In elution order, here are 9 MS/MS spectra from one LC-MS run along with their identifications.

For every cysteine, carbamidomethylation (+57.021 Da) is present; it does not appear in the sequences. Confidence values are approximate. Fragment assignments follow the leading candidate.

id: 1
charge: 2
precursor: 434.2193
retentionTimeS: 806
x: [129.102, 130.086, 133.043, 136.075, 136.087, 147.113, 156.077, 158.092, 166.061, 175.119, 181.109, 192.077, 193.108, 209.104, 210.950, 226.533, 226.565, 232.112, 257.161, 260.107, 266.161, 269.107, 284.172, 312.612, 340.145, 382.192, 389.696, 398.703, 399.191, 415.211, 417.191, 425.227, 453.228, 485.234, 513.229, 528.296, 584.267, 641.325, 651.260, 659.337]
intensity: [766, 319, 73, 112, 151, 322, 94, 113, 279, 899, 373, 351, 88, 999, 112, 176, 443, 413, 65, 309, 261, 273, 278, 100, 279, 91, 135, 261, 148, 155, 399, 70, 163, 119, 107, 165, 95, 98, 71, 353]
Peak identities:
y1 147.113
y2 284.172
y3 415.211
y4 528.296
y5 659.337
y6^2 398.703
b2 209.104
b3 340.145
b4 453.228
b5 584.267
y1-18 129.102
y1-17 130.086
y2-18 266.161
a2 181.109
int(HMI) 382.192
int(HMIM) 513.229
Best match: AHMIMHK [99%]
Error: -1.7 ppm
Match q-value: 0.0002

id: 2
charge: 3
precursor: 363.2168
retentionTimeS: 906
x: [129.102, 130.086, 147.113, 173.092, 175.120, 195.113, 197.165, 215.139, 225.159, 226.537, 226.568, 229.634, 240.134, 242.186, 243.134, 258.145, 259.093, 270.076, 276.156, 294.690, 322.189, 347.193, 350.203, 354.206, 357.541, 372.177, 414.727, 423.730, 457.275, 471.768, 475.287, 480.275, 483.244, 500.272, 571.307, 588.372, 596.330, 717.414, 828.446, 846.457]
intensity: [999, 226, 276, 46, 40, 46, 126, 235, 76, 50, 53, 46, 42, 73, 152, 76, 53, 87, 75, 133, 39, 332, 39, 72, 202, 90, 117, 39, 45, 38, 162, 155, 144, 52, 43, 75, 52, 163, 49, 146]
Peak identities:
y1 147.113
y2 276.156
y3 347.193
y4 475.287
y5 588.372
y5^2 294.690
y6 717.414
y7 846.457
y7^2 423.730
y8^2 480.275
b2 242.186
b4 500.272
y1-18 129.102
y1-17 130.086
y2-18 258.145
y4-18 457.275
y4-17^2 229.634
y6-18^2 350.203
y7-18 828.446
y7-18^2 414.727
b2-17 225.159
b3-17 354.206
b4-17 483.244
b5-17 596.330
p-17^3 357.541
int(LE-28) 215.139
int(LE) 243.134
int(EE) 259.093
int(LEE) 372.177
Best match: KLEELKAEK [99%]
Error: +0.1 ppm
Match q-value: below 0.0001

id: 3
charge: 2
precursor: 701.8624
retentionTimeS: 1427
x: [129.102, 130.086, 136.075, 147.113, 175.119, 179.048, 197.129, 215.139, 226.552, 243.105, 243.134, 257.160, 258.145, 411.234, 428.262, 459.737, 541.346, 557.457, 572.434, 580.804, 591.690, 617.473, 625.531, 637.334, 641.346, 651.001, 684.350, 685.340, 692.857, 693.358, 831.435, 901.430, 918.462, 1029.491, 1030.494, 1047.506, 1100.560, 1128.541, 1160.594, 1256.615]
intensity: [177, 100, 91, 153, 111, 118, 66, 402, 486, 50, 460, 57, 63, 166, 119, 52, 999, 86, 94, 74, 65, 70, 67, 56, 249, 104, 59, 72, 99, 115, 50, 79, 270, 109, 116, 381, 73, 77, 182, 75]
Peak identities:
y1 147.113
y7 831.435
y8 918.462
y8^2 459.737
y9 1047.506
y10 1160.594
y10^2 580.804
y11^2 637.334
b2 243.134
b9 1029.491
b10 1128.541
b11 1256.615
y1-18 129.102
y1-17 130.086
y2-18 257.160
y2-17 258.145
y8-17 901.430
y9-17 1030.494
a2 215.139
a10 1100.560
p-18^2 692.857
p-17^2 693.358
Best match: ELIESGERDVQK [99%]
Error: +0.2 ppm
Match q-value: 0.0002

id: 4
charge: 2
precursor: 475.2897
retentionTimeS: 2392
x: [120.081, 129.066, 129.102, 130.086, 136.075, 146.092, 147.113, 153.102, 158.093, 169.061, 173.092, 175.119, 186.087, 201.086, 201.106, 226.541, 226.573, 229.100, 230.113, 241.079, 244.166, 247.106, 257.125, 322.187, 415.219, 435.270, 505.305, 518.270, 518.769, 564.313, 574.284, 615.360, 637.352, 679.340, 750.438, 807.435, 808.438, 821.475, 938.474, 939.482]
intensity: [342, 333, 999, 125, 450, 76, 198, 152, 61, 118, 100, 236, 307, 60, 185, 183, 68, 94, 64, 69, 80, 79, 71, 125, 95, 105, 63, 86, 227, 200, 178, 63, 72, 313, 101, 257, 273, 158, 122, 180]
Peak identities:
y1 147.113
y5 637.352
y6 750.438
y7 821.475
y1-18 129.102
y1-17 130.086
imm F 120.081
Best match: KAITEFLK [90%]
Error: +0.5 ppm
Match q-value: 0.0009

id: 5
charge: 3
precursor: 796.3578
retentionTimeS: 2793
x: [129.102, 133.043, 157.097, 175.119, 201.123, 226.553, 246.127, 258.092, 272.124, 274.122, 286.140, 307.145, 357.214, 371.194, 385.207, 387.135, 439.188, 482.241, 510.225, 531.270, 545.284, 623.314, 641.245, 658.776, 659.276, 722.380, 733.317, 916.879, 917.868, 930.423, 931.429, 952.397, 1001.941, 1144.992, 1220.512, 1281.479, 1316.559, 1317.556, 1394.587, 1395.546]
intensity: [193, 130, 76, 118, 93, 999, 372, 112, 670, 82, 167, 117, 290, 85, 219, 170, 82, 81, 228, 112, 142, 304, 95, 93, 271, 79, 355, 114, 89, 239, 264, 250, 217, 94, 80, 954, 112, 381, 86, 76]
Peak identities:
y2 307.145
y9 1281.479
y9^2 641.245
y14^2 916.879
y15^2 952.397
y16^2 1001.941
b2 157.097
b3 272.124
b4 385.207
a2 129.102
a4 357.214
int(GDL) 286.140
int(VAAE) 371.194
int(PCE) 387.135
imm C(cam) 133.043
Best match: VGDLVAAETHIPCEHCYQCK [90%]
Error: +0.5 ppm
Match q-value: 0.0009

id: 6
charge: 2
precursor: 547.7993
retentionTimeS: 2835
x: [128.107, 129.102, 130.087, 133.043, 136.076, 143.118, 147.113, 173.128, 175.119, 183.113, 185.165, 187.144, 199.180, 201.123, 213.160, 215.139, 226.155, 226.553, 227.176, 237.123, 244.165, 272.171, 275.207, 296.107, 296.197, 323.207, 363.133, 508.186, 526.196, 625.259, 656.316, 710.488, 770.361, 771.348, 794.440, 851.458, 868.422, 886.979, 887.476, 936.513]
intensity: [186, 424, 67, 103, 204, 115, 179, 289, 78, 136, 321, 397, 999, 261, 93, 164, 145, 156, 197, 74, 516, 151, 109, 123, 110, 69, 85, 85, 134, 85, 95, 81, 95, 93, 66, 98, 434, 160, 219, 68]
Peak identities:
y1 147.113
y2 244.165
y8 868.422
b2 227.176
y1-18 129.102
y1-17 130.087
y2-18 226.155
b3-18 296.197
a2 199.180
int(SSGM) 363.133
imm Y 136.076
Best match: IISSGMYVPK [90%]
Error: -0.1 ppm
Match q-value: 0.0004

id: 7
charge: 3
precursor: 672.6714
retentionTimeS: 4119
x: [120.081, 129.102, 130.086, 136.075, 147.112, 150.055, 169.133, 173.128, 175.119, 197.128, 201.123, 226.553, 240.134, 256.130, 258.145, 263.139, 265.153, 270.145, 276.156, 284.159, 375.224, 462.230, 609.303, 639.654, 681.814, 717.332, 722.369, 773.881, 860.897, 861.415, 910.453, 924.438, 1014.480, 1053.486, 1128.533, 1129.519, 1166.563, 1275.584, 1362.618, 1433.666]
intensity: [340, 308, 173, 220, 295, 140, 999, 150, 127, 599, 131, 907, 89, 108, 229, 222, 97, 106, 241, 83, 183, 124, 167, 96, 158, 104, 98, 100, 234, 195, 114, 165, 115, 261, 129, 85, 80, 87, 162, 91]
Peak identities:
y1 147.112
y2 276.156
y3 375.224
y8 1014.480
y9 1128.533
y10 1275.584
y11 1362.618
y11^2 681.814
y12 1433.666
y12^2 717.332
y13^2 773.881
y15^2 860.897
y16^2 910.453
b2 197.128
y1-18 129.102
y1-17 130.086
y2-18 258.145
a2 169.133
int(SL-28) 173.128
int(SL) 201.123
int(PVS) 284.159
imm F 120.081
Best match: VPVSSLASFNGHCWVVEK [99%]
Error: -0.6 ppm
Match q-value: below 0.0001

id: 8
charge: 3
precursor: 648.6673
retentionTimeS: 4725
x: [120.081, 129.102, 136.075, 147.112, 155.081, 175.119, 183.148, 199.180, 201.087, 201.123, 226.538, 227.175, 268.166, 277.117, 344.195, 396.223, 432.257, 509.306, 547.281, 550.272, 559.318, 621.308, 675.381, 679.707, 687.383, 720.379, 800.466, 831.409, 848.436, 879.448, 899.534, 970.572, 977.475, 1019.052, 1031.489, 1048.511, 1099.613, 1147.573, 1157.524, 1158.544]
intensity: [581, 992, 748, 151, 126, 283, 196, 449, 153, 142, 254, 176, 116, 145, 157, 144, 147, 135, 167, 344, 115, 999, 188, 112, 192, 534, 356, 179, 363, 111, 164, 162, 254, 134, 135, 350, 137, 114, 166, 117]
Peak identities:
y1 175.119
y4 432.257
y5 547.281
y6 675.381
y10-18 1147.573
b2-18^2 120.081
Best match: KQFEVFDDFIKDVGTR [90%]
Error: +0.6 ppm
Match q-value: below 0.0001

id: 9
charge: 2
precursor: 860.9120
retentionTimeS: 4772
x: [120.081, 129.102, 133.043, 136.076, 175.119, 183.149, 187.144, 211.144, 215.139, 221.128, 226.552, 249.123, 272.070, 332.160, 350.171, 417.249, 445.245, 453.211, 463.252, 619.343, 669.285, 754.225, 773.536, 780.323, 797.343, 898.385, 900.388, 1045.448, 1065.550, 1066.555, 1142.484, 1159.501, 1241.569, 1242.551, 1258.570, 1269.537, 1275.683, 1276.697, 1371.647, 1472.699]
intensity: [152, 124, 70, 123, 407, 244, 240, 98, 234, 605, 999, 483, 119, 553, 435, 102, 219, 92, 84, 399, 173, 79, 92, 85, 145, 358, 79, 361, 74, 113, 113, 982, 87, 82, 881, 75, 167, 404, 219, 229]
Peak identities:
y1 175.119
y3 453.211
y5 669.285
y6 797.343
y7 898.385
y8 1045.448
y9 1159.501
y10 1258.570
y11 1371.647
y12 1472.699
b2 249.123
b3 350.171
b4 463.252
y6-17 780.323
y9-17 1142.484
b3-18 332.160
b4-18 445.245
a2 221.128
int(TI-28) 187.144
int(TI) 215.139
imm F 120.081
imm Y 136.076
Best match: TFTIVNFTQSEYDR [99%]
Error: -0.6 ppm
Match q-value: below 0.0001

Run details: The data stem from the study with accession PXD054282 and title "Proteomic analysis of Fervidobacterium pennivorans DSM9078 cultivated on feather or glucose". Derived from Fervidobacterium pennivorans DSM 9078. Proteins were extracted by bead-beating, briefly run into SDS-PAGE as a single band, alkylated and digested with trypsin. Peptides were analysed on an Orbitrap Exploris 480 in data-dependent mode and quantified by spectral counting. Conditions of this sample: strain: DSM 9078; genome: CP003260. The proteins were cleaved with trypsin. Recorded on Orbitrap Exploris 480.